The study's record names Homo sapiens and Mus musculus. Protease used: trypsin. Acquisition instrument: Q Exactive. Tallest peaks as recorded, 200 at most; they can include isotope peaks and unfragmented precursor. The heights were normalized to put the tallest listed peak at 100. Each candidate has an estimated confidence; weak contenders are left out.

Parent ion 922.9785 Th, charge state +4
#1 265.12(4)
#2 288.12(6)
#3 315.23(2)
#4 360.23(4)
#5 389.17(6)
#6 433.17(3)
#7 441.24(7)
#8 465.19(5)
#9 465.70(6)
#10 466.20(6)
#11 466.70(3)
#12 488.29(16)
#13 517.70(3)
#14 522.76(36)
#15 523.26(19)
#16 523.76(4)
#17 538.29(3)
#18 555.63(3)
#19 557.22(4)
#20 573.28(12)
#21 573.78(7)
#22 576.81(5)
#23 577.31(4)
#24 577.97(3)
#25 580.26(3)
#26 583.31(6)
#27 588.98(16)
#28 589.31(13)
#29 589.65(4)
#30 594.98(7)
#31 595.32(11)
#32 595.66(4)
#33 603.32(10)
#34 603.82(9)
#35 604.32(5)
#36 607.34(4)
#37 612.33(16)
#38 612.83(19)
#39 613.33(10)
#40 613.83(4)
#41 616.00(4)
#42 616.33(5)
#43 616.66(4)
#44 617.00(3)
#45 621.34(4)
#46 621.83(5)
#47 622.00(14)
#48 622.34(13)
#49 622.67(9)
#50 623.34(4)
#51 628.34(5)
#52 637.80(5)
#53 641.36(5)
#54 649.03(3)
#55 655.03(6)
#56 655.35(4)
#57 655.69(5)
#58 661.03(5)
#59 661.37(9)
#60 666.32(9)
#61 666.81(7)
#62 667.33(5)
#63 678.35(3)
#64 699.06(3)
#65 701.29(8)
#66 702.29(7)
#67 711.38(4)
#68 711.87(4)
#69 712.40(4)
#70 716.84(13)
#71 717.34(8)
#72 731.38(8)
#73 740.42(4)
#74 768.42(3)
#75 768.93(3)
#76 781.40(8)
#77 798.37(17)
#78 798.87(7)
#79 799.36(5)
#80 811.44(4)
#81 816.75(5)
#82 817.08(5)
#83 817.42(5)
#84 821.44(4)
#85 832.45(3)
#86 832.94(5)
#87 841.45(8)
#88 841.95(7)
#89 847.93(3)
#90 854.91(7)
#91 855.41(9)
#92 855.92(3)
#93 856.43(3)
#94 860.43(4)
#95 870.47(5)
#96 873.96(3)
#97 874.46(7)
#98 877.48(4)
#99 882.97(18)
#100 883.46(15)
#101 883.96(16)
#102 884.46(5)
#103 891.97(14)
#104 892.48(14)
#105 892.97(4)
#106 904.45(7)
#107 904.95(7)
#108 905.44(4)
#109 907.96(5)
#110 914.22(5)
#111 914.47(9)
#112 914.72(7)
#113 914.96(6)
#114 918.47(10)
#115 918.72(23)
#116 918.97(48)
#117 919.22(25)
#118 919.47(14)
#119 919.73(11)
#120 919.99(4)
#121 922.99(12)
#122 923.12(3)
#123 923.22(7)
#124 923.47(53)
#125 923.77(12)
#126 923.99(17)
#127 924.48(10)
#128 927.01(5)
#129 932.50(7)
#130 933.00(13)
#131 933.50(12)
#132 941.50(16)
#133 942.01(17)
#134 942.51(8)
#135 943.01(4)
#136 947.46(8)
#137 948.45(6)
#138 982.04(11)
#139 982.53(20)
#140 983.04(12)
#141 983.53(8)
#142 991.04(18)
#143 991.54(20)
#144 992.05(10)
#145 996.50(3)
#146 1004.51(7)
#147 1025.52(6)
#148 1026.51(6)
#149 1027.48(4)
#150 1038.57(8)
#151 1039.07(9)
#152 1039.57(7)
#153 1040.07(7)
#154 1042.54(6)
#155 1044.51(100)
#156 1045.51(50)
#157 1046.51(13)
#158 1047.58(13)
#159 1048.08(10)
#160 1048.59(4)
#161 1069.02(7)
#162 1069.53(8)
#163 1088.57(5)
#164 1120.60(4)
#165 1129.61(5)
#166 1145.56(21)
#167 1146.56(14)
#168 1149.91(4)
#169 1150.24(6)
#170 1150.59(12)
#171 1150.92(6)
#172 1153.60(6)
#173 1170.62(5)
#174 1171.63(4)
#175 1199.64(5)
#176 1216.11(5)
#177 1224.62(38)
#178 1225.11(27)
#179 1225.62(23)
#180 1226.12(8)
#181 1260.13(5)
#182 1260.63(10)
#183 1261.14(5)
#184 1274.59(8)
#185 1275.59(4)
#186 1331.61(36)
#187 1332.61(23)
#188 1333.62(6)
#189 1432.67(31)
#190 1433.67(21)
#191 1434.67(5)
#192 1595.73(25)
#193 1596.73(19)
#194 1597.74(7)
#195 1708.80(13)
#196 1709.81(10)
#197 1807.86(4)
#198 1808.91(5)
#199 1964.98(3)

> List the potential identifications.
QIGKQEGGPFKAPTIETVVLYTGETPSEQDQGKR - near certain, 99%

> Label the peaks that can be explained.
265.12 YT internal | 288.12 TGE internal | 360.23 y3 | 389.17 TGET internal | 441.24 PTIE internal | 488.29 y4 | 522.76 y9^2 | 523.26 y9^2 13C | 523.76 y9^2 13C2 | 538.29 b5-NH3 | 557.22 PSEQD internal | 573.28 y10^2 | 573.78 y10^2 13C | 576.81 b11-H2O^2 | 577.31 b11-H2O^2 13C | 594.98 b17^3 | 595.32 b17^3 13C | 603.32 y5 | 612.33 b12-H2O^2 | 612.83 b12-NH3^2 | 613.33 b12-NH3^2 13C | 613.83 b12-NH3^2 13C2 | 621.34 b12^2 | 637.80 y11^2 | 661.03 b19^3 | 661.37 b19^3 13C | 666.32 y12^2 | 666.81 y12^2 13C | 667.33 b6-NH3 | 711.38 b14-H2O^2 | 711.87 b14-NH3^2 | 716.84 y13^2 | 717.34 y13^2 13C | 731.38 y6 | 768.42 b15-NH3^2 | 781.40 b8-NH3 | 798.37 y14^2 | 798.87 y14^2 13C | 816.75 y22^3 | 817.08 y22^3 13C | 817.42 y22^3 13C2 | 832.45 b16-H2O^2 | 832.94 b16-NH3^2 | 841.45 b16^2 | 841.95 b16^2 13C | 854.91 y15^2 | 855.41 y15^2 13C | 855.92 y15^2 13C2 | 860.43 y7 | 882.97 b17-H2O^2 | 883.46 b17-H2O^2 13C | 883.96 b17-H2O^2 13C2 | 884.46 b17-H2O^2 13C3 | 891.97 b17^2 | 892.48 b17^2 13C | 892.97 b17^2 13C2 | 904.45 y16^2 | 904.95 y16^2 13C | 918.47 precursor-H2O^4 | 918.72 precursor-NH3^4 | 918.97 precursor-NH3^4 13C | 919.22 precursor-NH3^4 13C2 | 919.47 precursor-NH3^4 13C3 | 932.50 b18-H2O^2 | 933.00 b18-NH3^2 | 933.50 b18-NH3^2 13C | 941.50 b18^2 | 942.01 b18^2 13C | 942.51 b18^2 13C2 | 943.01 b18^2 13C3 | 947.46 y8 | 982.04 b19-H2O^2 | 982.53 b19-NH3^2 | 991.04 b19^2 | 991.54 b19^2 13C | 992.05 b19^2 13C2 | 1004.51 y18^2 | 1025.52 b10-NH3 | 1026.51 y9-H2O | 1027.48 y9-NH3 | 1038.57 b20-H2O^2 | 1039.07 b20-H2O^2 13C | 1039.57 b20-H2O^2 13C2 | 1040.07 b20-H2O^2 13C3 | 1042.54 b10 | 1044.51 y9 | 1045.51 y9 13C | 1046.51 y9 13C2 | 1047.58 b20^2 | 1048.08 b20^2 13C | 1048.59 b20^2 13C2 | 1069.02 y19^2 | 1120.60 b21-NH3^2 | 1145.56 y10 | 1146.56 y10 13C | 1149.91 y32^3 | 1150.24 y32^3 13C | 1153.60 b11-NH3 | 1170.62 b11 | 1171.63 b11 13C | 1199.64 b23-NH3^2 | 1216.11 y22-NH3^2 | 1224.62 y22^2 | 1225.11 y22^2 13C | 1225.62 y22^2 13C2 | 1226.12 y22^2 13C3 | 1260.13 y23^2 | 1260.63 y23^2 13C | 1261.14 y23^2 13C2 | 1274.59 y11 | 1275.59 y11 13C | 1331.61 y12 | 1332.61 y12 13C | 1333.62 y12 13C2 | 1432.67 y13 | 1433.67 y13 13C | 1434.67 y13 13C2 | 1595.73 y14 | 1596.73 y14 13C | 1597.74 y14 13C2 | 1708.80 y15 | 1709.81 y15 13C | 1807.86 y16

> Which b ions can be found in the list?
b10, b11, b12, b16, b17, b18, b19 and b20.

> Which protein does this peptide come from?
Large ribosomal subunit protein bL32m (MRPL32, Q9BYC8, Homo sapiens), residues 140 to 173.

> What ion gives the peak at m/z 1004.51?
It is y18^2 at m/z 1004.51: the last 18 residues (TVVLYTGETPSEQDQGKR), charge 2+.

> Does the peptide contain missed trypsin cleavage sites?
Number missed: 3, directly after K4, K11 and K33.